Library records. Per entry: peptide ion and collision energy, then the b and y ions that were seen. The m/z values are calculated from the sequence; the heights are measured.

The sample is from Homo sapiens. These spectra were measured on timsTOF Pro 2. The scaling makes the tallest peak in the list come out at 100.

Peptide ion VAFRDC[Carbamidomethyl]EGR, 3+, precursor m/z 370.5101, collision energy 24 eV
- 232.14 | 30 "y2+"
- 361.18 | 31 "y3+"
- 396.67 | 32 "y6++"
- 470.21 | 100 "y7++"
- 505.73 | 85 "y8++"
- 521.21 | 46 "y4+"
- 636.24 | 17 "y5+"

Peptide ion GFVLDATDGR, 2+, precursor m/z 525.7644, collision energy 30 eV
- 232.14 | 23 "y2+"
- 304.17 | 65 "b3+"
- 347.17 | 17 "y3+"
- 417.25 | 47 "b4+"
- 448.22 | 30 "y4+"
- 519.25 | 83 "y5+"
- 634.28 | 78 "y6+"
- 704.36 | 14 "b7+"
- 747.36 | 84 "y7+"
- 846.43 | 100 "y8+"

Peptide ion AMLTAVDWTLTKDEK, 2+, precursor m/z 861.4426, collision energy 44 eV
- 203.08 | 12 "b2+"
- 276.16 | 100 "y2+"
- 316.17 | 65 "b3+"
- 391.18 | 89 "y3+"
- 417.22 | 88 "b4+"
- 488.25 | 71 "b5+"
- 519.28 | 58 "y4+"
- 587.32 | 25 "b6+"
- 620.33 | 91 "y5+"
- 702.35 | 47 "b7+"
- 733.41 | 45 "y6+"
- 834.46 | 12 "y7+"
- 1020.54 | 25 "y8+"
- 1135.56 | 46 "y9+"
- 1234.63 | 72 "y10+"
- 1305.67 | 83 "y11+"
- 1406.72 | 22 "y12+"
- 1446.73 | 11 "b13+"
- 1519.80 | 13 "y13+"
- 1650.84 | 13 "y14+"

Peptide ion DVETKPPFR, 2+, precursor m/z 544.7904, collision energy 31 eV
- 344.15 | 23 "b3+"
- 419.24 | 46 "y3+"
- 516.29 | 100 "y4+"
- 644.39 | 7 "y5+"
- 745.44 | 27 "y6+"

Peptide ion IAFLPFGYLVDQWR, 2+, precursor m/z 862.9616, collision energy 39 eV
- 185.13 | 26 "b2+"
- 332.20 | 100 "b3+"
- 361.20 | 22 "y2+"
- 445.28 | 58 "b4+"
- 489.26 | 27 "y3+"
- 542.33 | 31 "b5+"
- 604.28 | 18 "y4+"
- 703.35 | 24 "y5+"
- 746.42 | 6 "b7+"
- 816.44 | 20 "y6+"
- 909.49 | 27 "b8+"
- 979.50 | 27 "y7+"
- 1022.57 | 11 "b9+"
- 1036.52 | 13 "y8+"
- 1183.59 | 40 "y9+"
- 1280.64 | 60 "y10+"
- 1393.73 | 23 "y11+"

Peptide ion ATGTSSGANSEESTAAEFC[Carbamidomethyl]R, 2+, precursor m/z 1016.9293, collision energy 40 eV
- 335.15 | 22 "y2+"
- 482.22 | 63 "y3+"
- 505.23 | 46 "b6+"
- 562.25 | 42 "b7+"
- 611.26 | 63 "y4+"
- 633.28 | 100 "b8+"
- 682.30 | 29 "y5+"
- 747.33 | 75 "b9+"
- 753.33 | 28 "y6+"
- 834.36 | 26 "b10+"
- 854.38 | 79 "y7+"
- 941.41 | 23 "y8+"
- 1070.46 | 37 "y9+"
- 1092.44 | 22 "b12+"
- 1199.50 | 22 "y10+"
- 1286.53 | 28 "y11+"
- 1351.56 | 22 "b15+"
- 1400.57 | 49 "y12+"
- 1471.61 | 32 "y13+"
- 1528.63 | 11 "y14+"
- 1551.64 | 10 "b17+"
- 1615.67 | 24 "y15+"

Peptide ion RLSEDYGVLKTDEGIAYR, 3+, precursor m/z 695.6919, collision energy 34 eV
- 409.22 | 24 "y3+"
- 411.19 | 68 "b7++"
- 462.72 | 13 "y8++"
- 522.30 | 14 "y4+"
- 526.77 | 35 "y9++"
- 579.32 | 93 "y5+"
- 581.32 | 53 "b10++"
- 583.31 | 83 "y10++"
- 601.29 | 84 "b5+"
- 631.84 | 40 "b11++"
- 632.85 | 74 "y11++"
- 689.35 | 23 "b12++"
- 708.37 | 58 "y6+"
- 742.89 | 39 "y13++"
- 753.88 | 47 "b13++"
- 821.38 | 45 "b7+"
- 823.39 | 55 "y7+"
- 908.44 | 27 "y16++"
- 920.45 | 100 "b8+"
- 924.44 | 66 "y8+"
- 1033.53 | 58 "b9+"
- 1052.54 | 28 "y9+"
- 1161.63 | 11 "b10+"

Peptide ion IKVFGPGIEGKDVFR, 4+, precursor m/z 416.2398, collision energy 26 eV
- 421.26 | 67 "y3+"
- 536.28 | 30 "y4+"
- 559.30 | 37 "y10++"
- 664.38 | 38 "y5+"
- 721.40 | 10 "y6+"
- 850.44 | 54 "y7+"
- 1020.55 | 100 "y9+"

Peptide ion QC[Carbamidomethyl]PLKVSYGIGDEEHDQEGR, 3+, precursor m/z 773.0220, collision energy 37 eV
- 289.10 | 64 "b2+"
- 371.17 | 84 "y6++"
- 435.69 | 42 "y7++"
- 489.24 | 91 "y4+"
- 499.23 | 16 "b4+"
- 500.21 | 73 "y8++"
- 557.72 | 74 "y9++"
- 586.23 | 63 "y10++"
- 604.27 | 36 "y5+"
- 627.33 | 14 "b5+"
- 642.78 | 32 "y11++"
- 671.29 | 68 "y12++"
- 726.40 | 12 "b6+"
- 741.33 | 32 "y6+"
- 752.82 | 42 "y13++"
- 796.33 | 62 "y14++"
- 813.43 | 40 "b7+"
- 845.87 | 58 "y15++"
- 870.37 | 51 "y7+"
- 909.92 | 86 "y16++"
- 966.46 | 48 "y17++"
- 999.41 | 19 "y8+"
- 1014.98 | 73 "y18++"
- 1114.44 | 14 "y9+"
- 1171.46 | 59 "y10+"
- 1284.55 | 100 "y11+"
- 1341.57 | 30 "y12+"
- 1504.63 | 83 "y13+"

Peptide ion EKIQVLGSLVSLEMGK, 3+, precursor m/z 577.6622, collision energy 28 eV
- 258.14 | 100 "b2+"
- 335.17 | 19 "y3+"
- 428.25 | 36 "b8++"
- 464.22 | 59 "y4+"
- 482.26 | 8 "y9++"
- 499.29 | 50 "b4+"
- 577.30 | 44 "y5+"
- 598.36 | 26 "b5+"
- 664.33 | 98 "y6+"
- 763.40 | 55 "y7+"
- 764.43 | 9 "b14++"
- 768.46 | 9 "b7+"
- 855.49 | 21 "b8+"
- 876.49 | 17 "y8+"
- 963.52 | 10 "y9+"
- 968.58 | 11 "b9+"
- 1020.54 | 10 "y10+"

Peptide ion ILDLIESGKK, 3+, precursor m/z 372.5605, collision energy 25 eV
- 227.18 | 26 "b2+"
- 332.23 | 41 "y3+"
- 342.20 | 58 "b3+"
- 419.26 | 38 "y4+"
- 445.25 | 26 "y8++"
- 548.30 | 100 "y5+"
- 661.39 | 18 "y6+"
- 889.50 | 43 "y8+"

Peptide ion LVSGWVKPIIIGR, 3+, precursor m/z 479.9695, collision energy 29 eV
- 334.73 | 26 "y6++"
- 345.22 | 16 "y3+"
- 398.77 | 8 "y7++"
- 448.31 | 8 "y8++"
- 458.31 | 43 "y4+"
- 541.35 | 30 "y9++"
- 543.29 | 4 "b5+"
- 569.86 | 18 "y10++"
- 571.39 | 17 "y5+"
- 613.37 | 28 "y11++"
- 668.45 | 100 "y6+"
- 796.54 | 37 "y7+"
- 895.61 | 4 "y8+"
- 1138.71 | 4 "y10+"